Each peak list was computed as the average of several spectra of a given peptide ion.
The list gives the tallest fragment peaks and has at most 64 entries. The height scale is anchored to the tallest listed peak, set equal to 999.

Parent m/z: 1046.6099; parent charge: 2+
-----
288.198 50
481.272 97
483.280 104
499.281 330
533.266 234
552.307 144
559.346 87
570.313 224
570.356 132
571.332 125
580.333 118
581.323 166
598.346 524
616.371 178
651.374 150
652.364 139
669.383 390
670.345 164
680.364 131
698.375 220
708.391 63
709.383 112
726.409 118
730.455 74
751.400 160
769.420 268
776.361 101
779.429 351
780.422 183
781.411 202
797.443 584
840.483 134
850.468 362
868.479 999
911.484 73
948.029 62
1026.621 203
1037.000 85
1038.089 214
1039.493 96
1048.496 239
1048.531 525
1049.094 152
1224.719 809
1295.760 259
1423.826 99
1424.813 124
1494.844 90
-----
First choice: VVSVNVAGAAPTPSLLGALSIR [90%]
Modifications: none; Elemental formula: C93H162N26O28; Monoisotopic mass: 2091.2052 Da; Intensity explained: 68%; Order not fixed by the main ion series: V1-N5, P11-T12, P13-L16, A18-S20, I21-R22
Matched peaks:
-----
288.198 50 = y2
481.272 97 = b5-H2O
483.280 104 = unknown
499.281 330 = b5
533.266 234 = unknown
552.307 144 = unknown
559.346 87 = y5
570.313 224 = unknown
570.356 132 = a6
571.332 125 = unknown
580.333 118 = b6-H2O
581.323 166 = b6-NH3
598.346 524 = b6
616.371 178 = y6
651.374 150 = b7-H2O
652.364 139 = b7-NH3
669.383 390 = b7
670.345 164 = unknown
680.364 131 = unknown
698.375 220 = unknown
708.391 63 = b8-H2O
709.383 112 = b8-NH3
726.409 118 = b8
730.455 74 = unknown
751.400 160 = unknown
769.420 268 = unknown
776.361 101 = unknown
779.429 351 = b9-H2O
780.422 183 = b9-NH3
781.411 202 = unknown
797.443 584 = b9
840.483 134 = a10
850.468 362 = b10-H2O
868.479 999 = b10
911.484 73 = unknown
948.029 62 = unknown
1026.621 203 = y10
1037.000 85 = unknown
1038.089 214 = parent-NH3²⁺
1039.493 96 = unknown
1048.496 239 = unknown
1048.531 525 = unknown
1049.094 152 = unknown
1224.719 809 = y12
1295.760 259 = y13
1423.826 99 = y15
1424.813 124 = y15 iso1
1494.844 90 = y16
-----

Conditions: Species: Zea mays. Fragmentation technique: CID.